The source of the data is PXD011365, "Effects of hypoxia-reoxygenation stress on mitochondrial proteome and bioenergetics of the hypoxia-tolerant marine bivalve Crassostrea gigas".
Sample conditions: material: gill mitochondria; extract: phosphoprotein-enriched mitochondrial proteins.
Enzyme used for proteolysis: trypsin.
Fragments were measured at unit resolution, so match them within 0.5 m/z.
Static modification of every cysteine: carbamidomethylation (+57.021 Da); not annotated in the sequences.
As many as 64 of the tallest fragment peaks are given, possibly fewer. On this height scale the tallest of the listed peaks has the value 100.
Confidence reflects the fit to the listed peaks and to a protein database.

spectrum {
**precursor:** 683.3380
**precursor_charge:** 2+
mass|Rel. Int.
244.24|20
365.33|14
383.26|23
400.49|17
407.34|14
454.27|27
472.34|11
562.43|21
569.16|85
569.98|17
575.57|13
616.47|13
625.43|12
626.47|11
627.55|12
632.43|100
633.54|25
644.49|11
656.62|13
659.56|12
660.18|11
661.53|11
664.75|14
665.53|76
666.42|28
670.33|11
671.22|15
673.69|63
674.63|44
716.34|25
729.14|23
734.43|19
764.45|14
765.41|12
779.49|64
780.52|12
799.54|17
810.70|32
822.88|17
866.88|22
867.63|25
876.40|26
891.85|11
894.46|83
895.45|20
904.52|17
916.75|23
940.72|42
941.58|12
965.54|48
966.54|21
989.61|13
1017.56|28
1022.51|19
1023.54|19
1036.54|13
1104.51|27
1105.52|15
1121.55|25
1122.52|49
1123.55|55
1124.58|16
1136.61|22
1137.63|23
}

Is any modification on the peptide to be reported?
No.

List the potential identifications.
EISAADFPQYPK
Estimated probability: 99%

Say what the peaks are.
y2 = 244.24; b4-H2O = 383.26; y3 = 407.34; b5-H2O = 454.27; b5 = 472.34; y10^2+ = 562.43; y5 = 632.43; y5 isotope = 633.54; b7-H2O = 716.34; b7 = 734.43; y6 = 779.49; y6 isotope = 780.52; y7 = 894.46; y7 isotope = 895.45; y8 = 965.54; y8 isotope = 966.54; y9 = 1036.54; b10-H2O = 1104.51; b10 = 1122.52; y10 = 1123.55; y10 isotope = 1124.58

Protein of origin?
Cytochrome c oxidase subunit 5B, mitochondrial (CGI_10019936, K1PZT2), residues 149 to 160 (other genes whose proteins hold it: 1).

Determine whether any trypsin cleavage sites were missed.
No.

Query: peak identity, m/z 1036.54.
Ion y9 is the peak at m/z 1036.54: the last 9 residues (AADFPQYPK), charge 1+.